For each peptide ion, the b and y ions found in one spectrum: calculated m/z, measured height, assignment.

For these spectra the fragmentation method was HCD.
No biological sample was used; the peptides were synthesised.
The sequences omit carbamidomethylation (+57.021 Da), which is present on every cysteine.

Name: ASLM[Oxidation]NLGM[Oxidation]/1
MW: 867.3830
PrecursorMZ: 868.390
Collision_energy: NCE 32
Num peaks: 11
159.076 99 b(2)
166.053 285 y(1)
223.075 582 y(2)
272.160 230 b(3)
336.159 373 y(3)
419.196 241 b(4)
450.202 384 y(4)
533.239 999 b(5)
597.237 154 y(5)
646.323 538 b(6)
703.344 88 b(7)

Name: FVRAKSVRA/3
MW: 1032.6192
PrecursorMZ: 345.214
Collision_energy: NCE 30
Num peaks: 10
246.156 40 y(2)
247.144 30 b(2)
345.224 150 y(3)
394.248 310 y(7)++
403.245 60 b(3)
432.257 340 y(4)
443.783 999 y(8)++
560.352 40 y(5)
602.377 60 b(5)
631.389 70 y(6)

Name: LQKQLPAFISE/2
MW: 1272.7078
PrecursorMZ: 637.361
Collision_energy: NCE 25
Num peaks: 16
148.060 380 y(1)
235.092 999 y(2)
242.150 310 b(2)
348.177 240 y(3)
370.245 180 b(3)
463.777 470 b(8)++
495.245 90 y(4)
498.303 150 b(4)
520.319 300 b(9)++
563.835 250 b(10)++
611.388 599 b(5)
663.335 729 y(6)
776.419 110 y(7)
926.546 539 b(8)
1032.572 240 y(9)
1039.630 509 b(9)

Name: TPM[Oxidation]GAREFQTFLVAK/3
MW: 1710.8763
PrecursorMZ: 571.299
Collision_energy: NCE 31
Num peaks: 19
147.113 625 y(1)
199.108 291 b(2)
218.150 708 y(2)
317.218 208 y(3)
380.176 250 b(7)++
430.302 83 y(4)
453.711 42 b(8)++
517.740 250 b(9)++
568.264 250 b(10)++
577.371 125 y(5)
641.798 208 b(11)++
655.367 83 y(11)++
678.419 208 y(6)
683.878 999 y(12)++
698.340 125 b(12)++
757.395 750 y(13)++
759.345 42 b(7)
783.393 83 b(14)++
805.922 250 y(14)++

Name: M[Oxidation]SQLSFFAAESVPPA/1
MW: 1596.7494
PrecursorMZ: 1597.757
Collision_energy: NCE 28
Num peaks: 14
187.108 33 y(2)
284.160 304 y(3)
363.133 76 b(3)
476.217 152 b(4)
563.249 109 b(5)
710.318 228 b(6)
857.386 391 b(7)
888.446 33 y(9)
928.423 532 b(8)
999.460 565 b(9)
1128.503 999 b(10)
1215.535 250 b(11)
1314.604 348 b(12)
1411.656 33 b(13)

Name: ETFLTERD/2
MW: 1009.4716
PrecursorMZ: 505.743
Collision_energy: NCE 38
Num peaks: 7
231.098 150 b(2)
290.146 170 y(2)
419.188 160 y(3)
520.236 999 y(4)
633.320 569 y(5)
780.389 340 y(6)
881.436 30 y(7)

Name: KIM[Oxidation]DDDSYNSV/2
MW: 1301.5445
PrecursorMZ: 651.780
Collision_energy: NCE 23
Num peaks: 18
118.086 80 y(1)
205.118 639 y(2)
242.186 30 b(2)
319.161 190 y(3)
389.222 110 b(3)
482.225 30 y(4)
492.703 50 b(8)++
504.249 40 b(4)
549.724 270 b(9)++
569.257 20 y(5)
593.240 999 b(10)++
619.276 50 b(5)
734.303 130 b(6)
821.335 450 b(7)
984.398 849 b(8)
1061.373 10 y(9)
1098.441 809 b(9)
1185.473 130 b(10)

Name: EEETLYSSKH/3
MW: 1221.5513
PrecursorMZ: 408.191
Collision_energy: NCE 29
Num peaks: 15
156.077 909 y(1)
229.622 140 y(4)++
259.092 100 b(2)
284.172 120 y(2)
311.153 340 y(5)++
367.695 180 y(6)++
371.204 210 y(3)
388.135 40 b(3)
418.219 120 y(7)++
458.236 999 y(4)
482.740 60 y(8)++
489.183 40 b(4)
621.299 849 y(5)
734.383 160 y(6)
835.431 30 y(7)

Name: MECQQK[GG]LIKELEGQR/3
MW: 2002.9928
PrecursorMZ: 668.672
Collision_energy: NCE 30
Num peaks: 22
175.119 100 y(1)
261.090 270 b(2)
360.199 160 y(3)
421.121 70 b(3)
430.235 230 y(7)++
486.777 70 y(8)++
489.242 130 y(4)
543.319 70 y(9)++
602.326 180 y(5)
637.323 80 b(9)++
664.388 170 y(10)++
677.238 50 b(5)
701.844 30 b(10)++
728.418 190 y(11)++
731.368 300 y(6)
792.447 240 y(12)++
859.463 300 y(7)
872.462 999 y(13)++
936.983 360 y(14)++
972.547 120 y(8)
1032.460 40 b(7)
1145.544 40 b(8)

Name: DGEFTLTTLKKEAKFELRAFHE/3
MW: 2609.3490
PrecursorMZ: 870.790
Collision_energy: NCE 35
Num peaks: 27
148.060 140 y(1)
173.056 380 b(2)
285.119 290 y(2)
302.098 999 b(3)
432.188 50 y(3)
449.167 120 b(4)
503.225 50 y(4)
550.214 90 b(5)
588.812 40 y(9)++
624.330 70 y(10)++
659.326 80 y(5)
688.852 50 y(11)++
752.899 150 y(12)++
772.410 280 y(6)
816.946 200 y(13)++
873.489 170 y(14)++
901.453 260 y(7)
924.012 240 y(15)++
974.536 400 y(16)++
1031.078 240 y(17)++
1048.521 370 y(8)
1081.602 390 y(18)++
1155.136 220 y(19)++
1176.616 210 y(9)
1247.653 190 y(10)
1376.696 210 y(11)
1504.791 80 y(12)

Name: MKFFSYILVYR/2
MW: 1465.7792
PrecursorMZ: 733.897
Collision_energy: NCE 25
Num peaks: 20
175.119 50 y(1)
260.143 500 b(2)
338.182 90 y(2)
407.211 330 b(3)
437.251 80 y(3)
550.335 130 y(4)
554.280 110 b(4)
641.312 50 b(5)
663.419 120 y(5)
668.377 240 y(10)++
804.375 40 b(6)
826.482 180 y(6)
913.514 390 y(7)
917.459 60 b(7)
1030.543 40 b(8)
1060.583 509 y(8)
1129.611 40 b(9)
1207.651 999 y(9)
1292.675 10 b(10)
1335.746 30 y(10)

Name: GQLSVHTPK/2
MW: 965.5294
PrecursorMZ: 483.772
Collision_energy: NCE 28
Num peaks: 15
147.113 40 y(1)
186.087 999 b(2)
244.166 230 y(2)
299.171 130 b(3)
334.690 30 y(6)++
345.213 190 y(3)
386.203 30 b(4)
391.232 260 y(7)++
455.261 30 y(8)++
482.272 140 y(4)
581.341 140 y(5)
622.331 70 b(6)
668.373 719 y(6)
723.378 90 b(7)
781.457 729 y(7)

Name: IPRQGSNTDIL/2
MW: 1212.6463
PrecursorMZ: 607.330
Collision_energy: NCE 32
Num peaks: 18
132.102 50 y(1)
211.144 20 b(2)
245.186 90 y(2)
367.245 20 b(3)
377.204 30 b(7)++
427.728 30 b(8)++
485.241 709 b(9)++
495.304 10 b(4)
541.783 30 b(10)++
550.788 20 y(10)++
552.325 20 b(5)
639.357 20 b(6)
753.400 70 b(7)
854.448 40 b(8)
969.475 999 b(9)
1003.517 20 y(9)
1082.559 70 b(10)
1100.569 70 y(10)

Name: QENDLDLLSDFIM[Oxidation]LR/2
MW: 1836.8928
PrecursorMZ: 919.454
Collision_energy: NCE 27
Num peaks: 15
175.119 70 y(1)
258.108 210 b(2)
288.203 130 y(2)
435.238 130 y(3)
487.178 70 b(4)
695.391 240 y(5)
715.289 40 b(6)
810.418 140 y(6)
897.450 999 y(7)
1010.534 629 y(8)
1123.618 450 y(9)
1238.645 619 y(10)
1351.729 170 y(11)
1466.756 70 y(12)
1580.799 180 y(13)